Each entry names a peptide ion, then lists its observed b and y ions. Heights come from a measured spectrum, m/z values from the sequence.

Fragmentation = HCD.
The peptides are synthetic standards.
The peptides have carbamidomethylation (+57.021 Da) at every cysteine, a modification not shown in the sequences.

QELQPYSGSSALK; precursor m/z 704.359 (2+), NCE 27
147.113 24 y1
258.108 150 b2
260.197 16 y2
325.179 2 y7++
331.234 8 y3
371.193 180 b3
406.711 2 y8++
418.266 15 y4
455.237 89 y9++
499.251 81 b4
505.298 9 y5
519.267 4 y10++
562.320 42 y6
596.304 2 b5
649.352 80 y7
812.415 36 y8
909.468 999 y9
990.453 2 b9
1037.526 96 y10
1150.610 141 y11
1261.606 8 b12
1279.653 10 y12

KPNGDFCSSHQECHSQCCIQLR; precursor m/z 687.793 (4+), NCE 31
175.119 273 y1
226.155 159 b2
288.203 111 y2
416.262 242 y3
425.207 112 y6++
512.246 99 b5
529.346 195 y4
532.752 113 y8++
562.225 120 b14+++
565.738 87 b10++
585.921 224 y13+++
591.235 204 b15+++
629.767 112 b11++
633.921 133 b16+++
681.297 247 y10++
689.376 309 y5
694.288 110 b12++
740.609 122 b18+++
745.818 145 y11++
746.308 260 y17+++
774.304 128 b13++
803.658 127 y19+++
809.848 246 y12++
841.672 335 y20+++
842.833 134 b14++
849.407 599 y6
874.023 999 y21+++
878.377 199 y13++
965.409 159 y15++
977.466 191 y7
993.409 127 b9
1045.425 130 y16++
1064.498 272 y8
1118.959 125 y17++

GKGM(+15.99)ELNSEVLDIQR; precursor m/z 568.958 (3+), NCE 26
175.119 45 y1
186.124 47 b2
266.148 7 y4++
303.178 89 y2
322.690 125 y5++
372.224 65 y6++
373.679 22 b7++
390.181 24 b4
416.262 209 y3
417.195 79 b8++
480.261 11 y8++
481.716 132 b9++
519.223 44 b5
531.289 714 y4
587.792 26 b11++
632.307 79 b6
644.373 999 y5
743.441 502 y6
746.350 140 b7
833.382 75 b8
872.484 80 y7
959.516 64 y8
962.425 352 b9
1061.493 168 b10
1073.559 10 y9

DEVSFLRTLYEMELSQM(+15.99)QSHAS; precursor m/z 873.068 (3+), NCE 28
106.050 39 y1
245.077 570 b2
314.146 169 y3
344.145 241 b3
401.178 220 y4
402.669 97 y7++
431.177 73 b4
446.185 215 y8++
502.727 202 y9++
529.237 121 y5
612.817 116 b10++
632.768 91 y11++
676.272 393 y6
677.338 400 b11++
691.330 65 b6
742.858 203 b12++
804.331 282 y7
807.379 355 b13++
847.431 127 b7
863.921 240 b14++
891.362 999 y8
907.438 78 b15++
948.479 163 b8
1004.447 381 y9
1061.563 411 b9
1094.014 113 y18++
1133.489 173 y10
1137.530 333 y19++
1187.064 101 y20++
1224.626 196 b10
1353.668 317 b11

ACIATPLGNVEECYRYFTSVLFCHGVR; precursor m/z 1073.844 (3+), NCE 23
175.119 127 y1
232.075 999 b2
345.159 824 b3
416.196 542 b4
494.263 48 y8++
517.244 689 b5
727.381 69 b7
775.367 107 y6
888.451 106 y7
898.445 43 b9
1161.543 50 y18++
1175.599 82 y10
1247.076 110 y20++
1303.618 54 y21++
1402.668 157 y23++
1438.186 120 y24++

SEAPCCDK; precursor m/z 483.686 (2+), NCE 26
147.113 60 y1
217.082 890 b2
262.140 6 y2
288.119 219 b3
340.131 374 y5++
375.649 233 y6++
422.170 85 y3
582.201 106 y4
679.254 999 y5
750.291 638 y6

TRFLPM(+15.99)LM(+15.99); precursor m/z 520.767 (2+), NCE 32
166.053 871 y1
258.156 99 b2
259.658 14 b4++
279.137 478 y2
308.184 297 b5++
381.702 150 b6++
405.224 152 b3
426.173 49 y3
438.244 20 b7++
518.309 999 b4
523.225 400 y4
615.361 47 b5
762.397 546 b6
875.481 185 b7

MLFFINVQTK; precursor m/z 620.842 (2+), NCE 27
147.113 45 y1
245.132 569 b2
248.160 54 y2
376.219 88 y3
392.200 232 b3
425.245 16 y7++
475.287 58 y4
498.779 106 y8++
539.269 48 b4
555.321 61 y9++
589.330 296 y5
652.353 14 b5
702.414 478 y6
849.483 638 y7
996.551 999 y8
1109.635 183 y9

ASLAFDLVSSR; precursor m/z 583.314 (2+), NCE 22
159.076 90 b2
175.119 23 y1
262.151 82 y2
272.160 385 b3
343.198 475 b4
349.183 367 y3
412.219 38 y7++
447.738 27 y8++
448.251 271 y4
490.266 121 b5
504.280 361 y9++
547.796 60 y10++
561.336 190 y5
605.293 63 b6
676.362 556 y6
718.377 57 b7
817.445 77 b8
823.431 999 y7
894.468 612 y8
904.477 15 b9
1007.552 91 y9
1094.584 8 y10

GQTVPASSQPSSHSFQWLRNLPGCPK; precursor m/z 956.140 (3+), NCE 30
147.113 14 y1
186.087 213 b2
244.166 77 y2
287.135 362 b3
386.203 44 b4
404.196 11 y3
558.270 200 y5
632.799 9 b13++
641.325 162 b7
671.354 37 y6
785.397 9 y7
856.416 10 b9
870.444 10 y14++
913.960 11 y15++
941.499 31 y8
1006.002 349 y17++
1054.583 10 y9
1070.031 36 y18++
1113.547 62 y19++
1157.063 97 y20++
1192.582 64 y21++
1232.112 52 b23++
1240.662 20 y10
1241.108 999 y22++
1290.642 30 y23++
1341.166 28 y24++
1368.720 9 y11

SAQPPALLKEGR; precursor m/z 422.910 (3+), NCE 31
159.076 170 b2
175.119 50 y1
181.095 52 y3++
232.140 77 y2
287.135 35 b3
301.685 19 y5++
358.227 38 y6++
361.183 71 y3
393.745 67 y7++
442.272 544 y8++
489.278 132 y4
490.798 999 y9++
602.362 119 y5
715.446 90 y6
786.483 78 y7
883.536 246 y8

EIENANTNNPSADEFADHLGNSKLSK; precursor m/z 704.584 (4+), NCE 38
147.113 572 y1
234.145 900 y2
243.134 358 b2
347.229 402 y3
475.324 139 y4
492.285 151 y9++
557.257 225 b5
562.356 159 y5
585.317 149 y11++
658.852 232 y12++
671.299 130 b6
723.373 148 y13++
733.420 999 y7
780.886 118 y14++
816.405 236 y15++
846.504 521 y8
859.921 264 y16++
908.447 620 y17++
983.563 471 y9
1098.590 171 y10
1169.627 237 y11
1316.696 139 y12

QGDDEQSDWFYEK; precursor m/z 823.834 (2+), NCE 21
147.113 294 y1
186.087 88 b2
276.155 477 y2
301.114 87 b3
416.141 141 b4
439.219 852 y3
545.184 225 b5
551.746 17 y8++
586.287 664 y4
616.267 33 y9++
673.242 126 b6
673.780 42 y10++
731.294 22 y11++
759.805 75 y12++
760.274 60 b7
772.366 488 y5
875.301 164 b8
887.393 380 y6
974.425 999 y7
1061.381 103 b9
1102.484 552 y8
1208.449 80 b10
1231.527 177 y9
1346.554 132 y10
1371.512 69 b11
1461.580 82 y11
1500.555 58 b12
1518.602 59 y12

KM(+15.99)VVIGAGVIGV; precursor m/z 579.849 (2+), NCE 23
118.086 27 y1
175.108 206 y2
276.138 5 b2
288.192 341 y3
358.212 9 b7++
375.206 23 b3
386.723 88 b8++
436.257 374 b9++
444.282 21 y5
474.274 71 b4
492.799 183 b10++
515.319 7 y6
521.310 129 b11++
572.340 75 y7
587.359 121 b5
644.380 21 b6
685.424 61 y8
715.417 72 b7
772.439 298 b8
784.493 12 y9
871.507 999 b9
984.591 200 b10
1041.613 51 b11